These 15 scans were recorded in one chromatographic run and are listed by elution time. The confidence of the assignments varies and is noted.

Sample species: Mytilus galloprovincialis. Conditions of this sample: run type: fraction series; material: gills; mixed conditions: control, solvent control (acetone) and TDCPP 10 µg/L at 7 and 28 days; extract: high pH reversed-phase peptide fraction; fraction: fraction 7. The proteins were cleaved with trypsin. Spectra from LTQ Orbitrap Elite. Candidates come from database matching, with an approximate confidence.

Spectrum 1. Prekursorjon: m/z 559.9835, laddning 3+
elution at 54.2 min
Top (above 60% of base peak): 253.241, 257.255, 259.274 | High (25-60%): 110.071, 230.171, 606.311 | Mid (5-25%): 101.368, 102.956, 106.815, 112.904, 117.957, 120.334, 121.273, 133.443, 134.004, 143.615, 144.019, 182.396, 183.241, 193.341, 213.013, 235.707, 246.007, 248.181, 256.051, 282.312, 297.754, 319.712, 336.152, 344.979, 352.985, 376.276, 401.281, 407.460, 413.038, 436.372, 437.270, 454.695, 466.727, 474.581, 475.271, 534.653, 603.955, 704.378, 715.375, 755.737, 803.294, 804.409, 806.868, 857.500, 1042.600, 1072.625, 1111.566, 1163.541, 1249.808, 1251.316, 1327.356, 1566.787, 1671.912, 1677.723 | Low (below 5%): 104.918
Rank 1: [+229.1629]-SSAMPTPSTGRK[+229.1629] (prob. 65%)
Observed mass: 1676.929 Da
Fragment matches: 376.276 y(1); 1072.625 y(8); 475.271 b(3); 606.311 b(4); 804.409 b(6); 857.500 y(6)-17; 230.171 intact tag

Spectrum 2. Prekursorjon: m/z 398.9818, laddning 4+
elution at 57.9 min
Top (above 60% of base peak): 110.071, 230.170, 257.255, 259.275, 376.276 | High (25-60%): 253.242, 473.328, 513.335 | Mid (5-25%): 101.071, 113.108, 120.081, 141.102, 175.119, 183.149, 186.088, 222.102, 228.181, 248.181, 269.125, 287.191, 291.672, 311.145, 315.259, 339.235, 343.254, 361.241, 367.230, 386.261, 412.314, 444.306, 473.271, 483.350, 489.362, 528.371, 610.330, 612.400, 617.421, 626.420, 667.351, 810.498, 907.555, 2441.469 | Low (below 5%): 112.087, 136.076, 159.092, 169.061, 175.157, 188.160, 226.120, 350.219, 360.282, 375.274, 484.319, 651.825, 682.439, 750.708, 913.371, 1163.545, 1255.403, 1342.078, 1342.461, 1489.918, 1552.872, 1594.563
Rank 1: [+229.1629]-GWHGQTALHK[+229.1629] (prob. 95%)
Calculated monoisotopic mass: 1591.8989 Da | Intensity explained: 39% | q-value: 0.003 | Observed mass: 1591.898 Da | Order not fixed by the main ion series: Q5-A7
Fragment matches: 376.276 y(1); 513.335 y(2); 626.420 y(3); 287.191 b(1); 473.271 b(2); 610.330 b(3); 667.351 b(4); 101.071 Imm-Q; 110.071 Imm-H; 159.092 Imm-W; 230.170 intact tag

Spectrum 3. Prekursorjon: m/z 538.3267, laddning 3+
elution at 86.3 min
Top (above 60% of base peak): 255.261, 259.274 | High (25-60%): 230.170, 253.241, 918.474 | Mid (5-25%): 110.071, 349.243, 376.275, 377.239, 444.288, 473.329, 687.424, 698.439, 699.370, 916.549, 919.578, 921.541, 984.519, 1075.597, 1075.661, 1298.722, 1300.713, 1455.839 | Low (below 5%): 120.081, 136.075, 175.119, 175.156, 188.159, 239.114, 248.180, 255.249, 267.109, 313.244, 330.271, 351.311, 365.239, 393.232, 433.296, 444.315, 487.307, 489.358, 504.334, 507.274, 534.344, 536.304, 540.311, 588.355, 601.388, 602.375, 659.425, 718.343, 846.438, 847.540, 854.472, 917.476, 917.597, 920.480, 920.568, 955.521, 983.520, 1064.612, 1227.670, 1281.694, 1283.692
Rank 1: [+229.1629]-YNFK[+229.1629]EPK[+229.1629] (prob. 70%)
Observed mass: 1611.958 Da
Fragment matches: 376.275 y(1); 473.329 y(2); 602.375 y(3); 393.232 b(1); 507.274 b(2); 365.239 a(1); 120.081 Imm-F; 136.075 Imm-Y; 230.170 intact tag

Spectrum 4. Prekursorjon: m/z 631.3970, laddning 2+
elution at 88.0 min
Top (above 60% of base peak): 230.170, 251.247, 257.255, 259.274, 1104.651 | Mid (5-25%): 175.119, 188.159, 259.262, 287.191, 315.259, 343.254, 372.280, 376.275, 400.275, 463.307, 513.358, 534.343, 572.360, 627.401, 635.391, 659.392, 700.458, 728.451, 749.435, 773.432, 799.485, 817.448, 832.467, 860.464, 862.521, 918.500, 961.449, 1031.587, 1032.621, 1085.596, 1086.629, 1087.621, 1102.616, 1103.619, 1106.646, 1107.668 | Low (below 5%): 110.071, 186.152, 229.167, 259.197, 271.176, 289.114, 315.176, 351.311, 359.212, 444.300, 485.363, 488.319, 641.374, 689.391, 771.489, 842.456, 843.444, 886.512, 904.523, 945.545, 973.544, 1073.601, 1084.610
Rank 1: [+229.1629]-GILNTASK[+229.1629] (prob. 95%)
Calculated monoisotopic mass: 1260.7807 Da | Intensity explained: 27% | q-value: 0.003 | Observed mass: 1260.779 Da | Order not fixed by the main ion series: none
Fragment matches: 376.275 y(1); 463.307 y(2); 534.343 y(3); 635.391 y(4); 749.435 y(5); 862.521 y(6); 287.191 b(1); 400.275 b(2); 513.358 b(3); 627.401 b(4); 728.451 b(5); 799.485 b(6); 886.512 b(7); 259.197 a(1); 372.280 a(2); 485.363 a(3); 700.458 a(5); 771.489 a(6); 230.170 intact tag
Probably co-isolated: [+229.1629]-ITQSNSILR/2 at m/z 630.88, with 175.119 y(1); 444.300 b(2); 488.319 y(4); 572.360 b(3); 659.392 b(4); 689.391 y(6); 773.432 b(5); 817.448 y(7); 860.464 b(6); 918.500 y(8); 973.544 b(7); 1086.629 b(8)

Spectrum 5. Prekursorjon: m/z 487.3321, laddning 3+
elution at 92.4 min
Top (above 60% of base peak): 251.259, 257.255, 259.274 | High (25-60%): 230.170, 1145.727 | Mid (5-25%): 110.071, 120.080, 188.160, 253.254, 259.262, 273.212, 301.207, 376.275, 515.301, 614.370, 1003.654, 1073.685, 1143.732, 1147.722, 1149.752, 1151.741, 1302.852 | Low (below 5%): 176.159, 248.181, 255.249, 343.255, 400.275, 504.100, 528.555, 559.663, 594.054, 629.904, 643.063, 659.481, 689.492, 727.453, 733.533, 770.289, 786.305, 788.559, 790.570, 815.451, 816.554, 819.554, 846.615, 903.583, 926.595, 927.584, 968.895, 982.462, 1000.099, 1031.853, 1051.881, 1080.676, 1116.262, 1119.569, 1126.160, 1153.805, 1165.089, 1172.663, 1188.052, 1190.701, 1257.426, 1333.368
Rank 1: [+229.1629]-AVDVLK[+229.1629]K[+229.1629] (prob. 85%)
Calculated monoisotopic mass: 1458.9742 Da | Intensity explained: 18% | Observed mass: 1458.974 Da | Order not fixed by the main ion series: none
Fragment matches: 376.275 y(1); 733.533 y(2); 846.615 y(3); 301.207 b(1); 400.275 b(2); 515.301 b(3); 614.370 b(4); 727.453 b(5); 273.212 a(1); 230.170 intact tag

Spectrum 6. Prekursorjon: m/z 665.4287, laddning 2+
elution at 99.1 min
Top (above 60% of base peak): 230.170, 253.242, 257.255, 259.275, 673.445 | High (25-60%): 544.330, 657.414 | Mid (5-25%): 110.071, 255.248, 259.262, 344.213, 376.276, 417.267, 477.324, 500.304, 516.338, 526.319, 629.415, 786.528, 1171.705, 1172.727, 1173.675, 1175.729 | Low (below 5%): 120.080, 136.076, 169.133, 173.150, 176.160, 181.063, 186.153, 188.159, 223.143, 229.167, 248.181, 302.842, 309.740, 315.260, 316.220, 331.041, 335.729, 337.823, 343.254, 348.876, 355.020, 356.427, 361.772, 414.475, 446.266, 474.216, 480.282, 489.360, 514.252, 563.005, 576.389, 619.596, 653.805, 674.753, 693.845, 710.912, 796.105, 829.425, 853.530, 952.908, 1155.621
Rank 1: [+229.1629]-NTVIPVTK[+229.1629] (prob. 90%)
Calculated monoisotopic mass: 1328.8433 Da | Intensity explained: 45% | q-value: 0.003 | Observed mass: 1328.843 Da | Order not fixed by the main ion series: T2-V3
Fragment matches: 376.276 y(1); 477.324 y(2); 576.389 y(3); 673.445 y(4); 786.528 y(5); 344.213 b(1); 544.330 b(3); 657.414 b(4); 853.530 b(6); 526.319 b(3)-18; 316.220 a(1); 417.267 a(2); 516.338 a(3); 629.415 a(4); 230.170 intact tag

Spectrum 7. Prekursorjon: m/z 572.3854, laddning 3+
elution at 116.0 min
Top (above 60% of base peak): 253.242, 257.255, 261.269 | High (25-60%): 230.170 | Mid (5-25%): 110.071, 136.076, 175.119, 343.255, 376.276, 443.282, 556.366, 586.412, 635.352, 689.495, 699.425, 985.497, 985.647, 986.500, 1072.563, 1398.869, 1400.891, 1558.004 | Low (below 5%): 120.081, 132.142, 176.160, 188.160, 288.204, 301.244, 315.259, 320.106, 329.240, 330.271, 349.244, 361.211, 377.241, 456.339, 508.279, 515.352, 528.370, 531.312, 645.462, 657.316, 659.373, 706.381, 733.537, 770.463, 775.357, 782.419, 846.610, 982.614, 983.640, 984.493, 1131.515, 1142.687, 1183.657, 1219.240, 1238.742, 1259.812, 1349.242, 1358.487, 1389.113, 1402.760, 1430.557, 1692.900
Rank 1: [+229.1629]-LIQDAVIK[+229.1629]K[+229.1629] (prob. 90%)
Calculated monoisotopic mass: 1714.1325 Da | Intensity explained: 18% | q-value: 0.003 | Observed mass: 1714.134 Da | Order not fixed by the main ion series: Q3-D4, V6-I7
Fragment matches: 376.276 y(1); 733.537 y(2); 1259.812 y(7); 343.255 b(1); 456.339 b(2); 699.425 b(4); 770.463 b(5); 982.614 b(7); 315.259 a(1); 230.170 intact tag
Probably co-isolated: [+229.1629]-FPGQLNADLRK[+229.1629]/3 at m/z 573.01, with 531.312 b(3); 645.462 y(3); 659.373 b(4); 1072.563 b(8)

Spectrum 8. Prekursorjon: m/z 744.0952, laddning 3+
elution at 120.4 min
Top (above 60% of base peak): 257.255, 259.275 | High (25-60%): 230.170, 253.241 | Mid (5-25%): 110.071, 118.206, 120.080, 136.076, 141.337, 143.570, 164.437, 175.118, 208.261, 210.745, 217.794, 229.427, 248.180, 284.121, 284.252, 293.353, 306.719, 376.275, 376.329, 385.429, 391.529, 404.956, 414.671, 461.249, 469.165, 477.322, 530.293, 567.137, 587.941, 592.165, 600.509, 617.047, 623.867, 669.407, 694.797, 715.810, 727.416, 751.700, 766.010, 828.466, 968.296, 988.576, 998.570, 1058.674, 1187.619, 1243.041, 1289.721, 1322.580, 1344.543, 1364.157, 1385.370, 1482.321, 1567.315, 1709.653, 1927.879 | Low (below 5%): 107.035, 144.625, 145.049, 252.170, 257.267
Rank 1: [+229.1629]-K[+229.1629]TNADMLGITSYTK[+229.1629] (prob. 95%)
Calculated monoisotopic mass: 2229.2647 Da | Intensity explained: 22% | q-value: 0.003 | Observed mass: 2229.264 Da | Order not fixed by the main ion series: K1-D5, M6-L7, S11-Y12
Fragment matches: 376.275 y(1); 477.322 y(2); 727.416 y(4); 828.466 y(5); 998.570 y(7); 988.576 b(5); 1289.721 b(8); 136.076 Imm-Y; 230.170 intact tag

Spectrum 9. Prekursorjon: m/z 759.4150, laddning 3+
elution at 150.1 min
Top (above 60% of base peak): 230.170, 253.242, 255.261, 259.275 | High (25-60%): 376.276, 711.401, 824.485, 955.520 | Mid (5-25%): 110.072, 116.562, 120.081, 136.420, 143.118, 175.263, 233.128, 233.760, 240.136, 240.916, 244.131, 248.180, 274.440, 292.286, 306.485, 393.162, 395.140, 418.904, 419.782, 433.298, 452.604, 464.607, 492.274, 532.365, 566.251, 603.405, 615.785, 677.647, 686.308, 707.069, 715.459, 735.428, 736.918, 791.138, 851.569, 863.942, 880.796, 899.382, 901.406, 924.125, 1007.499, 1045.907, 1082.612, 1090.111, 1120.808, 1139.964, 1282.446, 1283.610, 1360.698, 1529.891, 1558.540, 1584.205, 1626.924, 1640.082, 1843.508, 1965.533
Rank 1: [+229.1629]-GVPNNLMPYC[+57.0215]AQVAVGK[+229.1629] (prob. 90%)
Calculated monoisotopic mass: 2275.2223 Da | Intensity explained: 21% | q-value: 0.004 | Observed mass: 2275.223 Da | Order not fixed by the main ion series: G1-N5, P8-V13
Fragment matches: 376.276 y(1); 433.298 y(2); 532.365 y(3); 603.405 y(4); 711.401 b(5); 824.485 b(6); 955.520 b(7); 230.170 intact tag

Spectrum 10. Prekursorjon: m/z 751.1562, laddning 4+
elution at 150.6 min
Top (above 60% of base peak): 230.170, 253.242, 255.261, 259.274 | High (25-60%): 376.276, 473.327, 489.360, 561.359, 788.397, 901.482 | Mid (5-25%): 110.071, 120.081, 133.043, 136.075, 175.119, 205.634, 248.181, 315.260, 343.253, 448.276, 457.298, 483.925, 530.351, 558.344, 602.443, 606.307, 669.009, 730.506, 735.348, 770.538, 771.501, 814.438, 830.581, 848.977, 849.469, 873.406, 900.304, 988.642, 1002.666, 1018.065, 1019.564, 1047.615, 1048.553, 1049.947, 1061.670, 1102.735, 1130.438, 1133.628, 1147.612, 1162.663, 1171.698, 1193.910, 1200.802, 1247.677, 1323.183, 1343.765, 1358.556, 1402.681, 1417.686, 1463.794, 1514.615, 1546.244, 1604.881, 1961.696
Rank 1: [+229.1629]-AFIPLC[+57.0215]ENMPSGNAVK[+229.1629]PGDVVTAR (prob. 80%)
Observed mass: 3000.596 Da
Fragment matches: 175.119 y(1); 814.438 y(8); 1171.698 y(9); 848.977 y(15)(2+); 448.276 b(2); 561.359 b(3); 771.501 b(5); 1402.681 b(10); 120.081 Imm-F; 133.043 Imm-C(cam); 230.170 intact tag

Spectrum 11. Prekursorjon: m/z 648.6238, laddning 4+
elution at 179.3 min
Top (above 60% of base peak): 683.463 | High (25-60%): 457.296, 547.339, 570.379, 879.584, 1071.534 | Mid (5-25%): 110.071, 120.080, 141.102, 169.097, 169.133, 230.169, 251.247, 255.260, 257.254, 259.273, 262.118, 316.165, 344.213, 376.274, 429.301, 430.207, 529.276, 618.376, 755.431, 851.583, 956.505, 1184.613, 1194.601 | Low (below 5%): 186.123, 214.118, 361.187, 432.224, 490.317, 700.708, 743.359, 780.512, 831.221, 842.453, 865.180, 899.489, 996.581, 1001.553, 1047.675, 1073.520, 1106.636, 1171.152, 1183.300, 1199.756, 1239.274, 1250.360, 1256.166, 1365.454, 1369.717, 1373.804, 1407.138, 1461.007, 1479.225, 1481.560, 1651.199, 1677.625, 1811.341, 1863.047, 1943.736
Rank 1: no confident match
Observed mass: 2590.466 Da

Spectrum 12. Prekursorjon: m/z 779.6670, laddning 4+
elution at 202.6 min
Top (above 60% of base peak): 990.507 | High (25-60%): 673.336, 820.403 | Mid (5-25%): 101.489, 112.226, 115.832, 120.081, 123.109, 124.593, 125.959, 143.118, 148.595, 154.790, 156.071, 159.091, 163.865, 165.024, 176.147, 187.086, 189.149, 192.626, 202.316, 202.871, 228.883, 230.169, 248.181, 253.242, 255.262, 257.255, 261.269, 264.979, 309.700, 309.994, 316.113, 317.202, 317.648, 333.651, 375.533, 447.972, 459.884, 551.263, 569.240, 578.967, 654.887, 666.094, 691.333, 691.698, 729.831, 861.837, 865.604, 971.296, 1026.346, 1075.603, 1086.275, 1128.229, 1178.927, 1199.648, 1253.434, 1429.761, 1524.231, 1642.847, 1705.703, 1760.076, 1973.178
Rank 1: not identified
Observed mass: 3114.639 Da

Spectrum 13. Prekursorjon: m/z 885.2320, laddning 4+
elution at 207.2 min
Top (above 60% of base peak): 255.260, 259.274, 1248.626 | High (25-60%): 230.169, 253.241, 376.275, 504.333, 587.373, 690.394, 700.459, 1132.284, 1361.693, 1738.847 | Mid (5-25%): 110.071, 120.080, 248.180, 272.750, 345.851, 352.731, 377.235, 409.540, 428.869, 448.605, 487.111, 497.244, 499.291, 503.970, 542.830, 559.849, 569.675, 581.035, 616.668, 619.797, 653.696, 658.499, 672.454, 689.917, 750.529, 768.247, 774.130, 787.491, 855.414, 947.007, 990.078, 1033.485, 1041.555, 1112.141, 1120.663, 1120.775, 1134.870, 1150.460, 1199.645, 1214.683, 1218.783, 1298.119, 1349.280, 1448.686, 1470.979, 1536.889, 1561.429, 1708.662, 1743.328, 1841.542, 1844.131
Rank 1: [+229.1629]-FPLISGSDSDLIVVSSQRPFSIIC[+57.0215]GEQK[+229.1629] (prob. 90%)
Calculated monoisotopic mass: 3536.8955 Da | Intensity explained: 30% | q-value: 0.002 | Observed mass: 3536.899 Da | Order not fixed by the main ion series: P2-L3, G6-D10, I12-C24, G25-E26
Fragment matches: 376.275 y(1); 504.333 y(2); 690.394 y(4); 377.235 b(1); 587.373 b(3); 700.459 b(4); 787.491 b(5); 1248.626 b(10); 1361.693 b(11); 120.080 Imm-F; 230.169 intact tag

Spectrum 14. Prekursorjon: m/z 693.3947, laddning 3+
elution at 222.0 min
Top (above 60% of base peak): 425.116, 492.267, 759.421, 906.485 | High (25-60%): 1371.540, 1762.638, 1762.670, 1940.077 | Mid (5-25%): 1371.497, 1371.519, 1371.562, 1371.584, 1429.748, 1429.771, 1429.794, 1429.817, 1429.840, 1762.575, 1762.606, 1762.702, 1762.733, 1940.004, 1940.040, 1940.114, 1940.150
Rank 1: [+229.1629]-FDPGLFLQAIQNEK[+229.1629] (prob. 45%)
Observed mass: 2077.162 Da
Fragment matches: 492.267 b(2); 759.421 b(5); 906.485 b(6)

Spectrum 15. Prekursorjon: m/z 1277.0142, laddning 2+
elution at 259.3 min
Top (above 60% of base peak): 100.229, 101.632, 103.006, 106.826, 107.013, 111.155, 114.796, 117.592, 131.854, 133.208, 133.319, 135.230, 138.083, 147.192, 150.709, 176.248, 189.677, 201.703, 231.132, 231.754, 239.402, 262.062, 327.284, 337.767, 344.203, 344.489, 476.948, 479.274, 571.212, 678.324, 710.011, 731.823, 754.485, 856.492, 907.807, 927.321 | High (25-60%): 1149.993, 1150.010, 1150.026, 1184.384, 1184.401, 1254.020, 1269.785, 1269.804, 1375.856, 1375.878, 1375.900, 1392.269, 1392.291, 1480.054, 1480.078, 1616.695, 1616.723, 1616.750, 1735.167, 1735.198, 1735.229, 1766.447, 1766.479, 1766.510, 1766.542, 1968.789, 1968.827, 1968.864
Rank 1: unassigned
Observed mass: 2552.014 Da